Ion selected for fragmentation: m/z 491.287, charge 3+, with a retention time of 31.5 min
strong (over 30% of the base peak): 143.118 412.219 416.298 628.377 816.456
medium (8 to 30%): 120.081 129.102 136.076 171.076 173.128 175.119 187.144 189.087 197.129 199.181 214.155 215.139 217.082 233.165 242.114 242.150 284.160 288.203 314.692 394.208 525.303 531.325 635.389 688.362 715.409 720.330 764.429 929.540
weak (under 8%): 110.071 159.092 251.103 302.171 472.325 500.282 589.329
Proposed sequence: [Carbamidomethyl]-IASTILTSPDLRK - medium
Precursor neutral mass: 1470.839 Da
Interpreted peaks: y1-H2O = 129.10, a1 = 143.12, internal ST-H2O = 171.08, internal TI-CO = 187.14, internal ST = 189.09, internal TI-H2O = 197.13, a2 = 214.16, internal TI = 215.14, b2 = 242.15, internal STI-H2O = 284.16, internal STI = 302.17, y5++ = 314.69, b4-H2O = 412.22, y3 = 416.30, b5-H2O = 525.30, y4 = 531.33, y5 = 628.38, y6 = 715.41, y7 = 816.46, y8 = 929.54

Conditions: Sample organism: Equus caballus. Sample details: material: embryo (conceptus). The digesting enzyme was trypsin. The peptide ions were fragmented by HCD; the mass spectrometer was Q Exactive HF.